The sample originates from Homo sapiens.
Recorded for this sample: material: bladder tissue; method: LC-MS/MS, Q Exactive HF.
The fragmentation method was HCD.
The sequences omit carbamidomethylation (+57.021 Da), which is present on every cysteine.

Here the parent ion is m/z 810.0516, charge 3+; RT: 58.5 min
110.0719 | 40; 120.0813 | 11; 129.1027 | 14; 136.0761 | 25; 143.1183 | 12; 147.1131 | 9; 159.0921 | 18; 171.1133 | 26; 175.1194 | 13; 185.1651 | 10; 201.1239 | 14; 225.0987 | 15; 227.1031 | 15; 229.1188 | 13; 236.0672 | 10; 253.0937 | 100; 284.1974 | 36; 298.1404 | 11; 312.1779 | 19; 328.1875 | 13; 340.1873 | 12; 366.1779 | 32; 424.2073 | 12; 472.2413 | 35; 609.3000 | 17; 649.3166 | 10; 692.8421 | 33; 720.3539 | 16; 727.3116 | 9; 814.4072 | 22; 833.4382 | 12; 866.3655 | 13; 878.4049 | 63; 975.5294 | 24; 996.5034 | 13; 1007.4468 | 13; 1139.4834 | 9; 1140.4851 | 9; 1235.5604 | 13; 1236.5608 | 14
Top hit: DHLTAATHWASM(+15.99)DPAVVHPELN, 90%
Matched intensity: 40%; Backbone bonds with an ion: 6 of 21; Species: Homo sapiens; Order not fixed by the main ion series: D1-H2, T4-A6, T7-H8, W9-D13, P14-H18, P19-N22
Explained peaks: 110.0719 -> H immonium | 159.0921 -> W immonium | 225.0987 -> a2 | 229.1188 -> y2-NH3 | 253.0937 -> b2 | 340.1873 -> PEL internal | 366.1779 -> b3 | 424.2073 -> b8++ | 472.2413 -> y4 | 609.3000 -> b6 | 727.3116 -> b13++ | 975.5294 -> y9